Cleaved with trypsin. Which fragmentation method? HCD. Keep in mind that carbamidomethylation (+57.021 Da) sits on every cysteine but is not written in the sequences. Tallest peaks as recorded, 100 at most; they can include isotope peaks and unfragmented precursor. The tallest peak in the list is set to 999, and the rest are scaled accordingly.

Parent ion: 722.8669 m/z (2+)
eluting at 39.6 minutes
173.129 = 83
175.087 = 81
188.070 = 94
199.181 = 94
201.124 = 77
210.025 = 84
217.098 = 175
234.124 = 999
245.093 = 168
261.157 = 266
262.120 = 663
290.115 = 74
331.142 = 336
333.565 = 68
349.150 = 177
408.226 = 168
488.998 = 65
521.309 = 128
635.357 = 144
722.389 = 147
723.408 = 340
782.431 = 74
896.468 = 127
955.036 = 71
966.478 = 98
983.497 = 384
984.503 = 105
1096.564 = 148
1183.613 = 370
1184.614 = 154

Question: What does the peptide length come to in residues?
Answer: 12 amino acid residues.

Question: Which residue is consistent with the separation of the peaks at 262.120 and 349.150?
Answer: Here the gap is 87.030, a match for serine (S) with its residue mass of 87.032.

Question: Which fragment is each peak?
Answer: 261.157 is y2 | 408.226 is y3 | 521.309 is y4 | 635.357 is y5 | 782.431 is y6 | 896.468 is y7 | 983.497 is y8 | 1183.613 is y10 | 262.120 is b2 | 349.150 is b3 | 966.478 is y8-NH3 | 245.093 is b2-NH3 | 331.142 is b3-H2O | 234.124 is a2 | 173.129 is int. SL-CO | 201.124 is int. SL | 984.503 is y8 M+1 | 1184.614 is y10 M+1

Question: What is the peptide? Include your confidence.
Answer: NFSLSNFNLFNK (confidence 0.99)

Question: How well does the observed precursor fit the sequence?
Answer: The calculated m/z comes out at 722.8646, for an error of +3.2 ppm.

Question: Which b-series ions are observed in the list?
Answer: b2 and b3.

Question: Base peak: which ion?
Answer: The ion at m/z 234.124 is a2, corresponding to the first 2 residues (NF), charge 1+, minus CO.

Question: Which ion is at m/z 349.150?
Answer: At m/z 349.150 the ion is b3, which denotes the first 3 residues (NFS), charge 1+.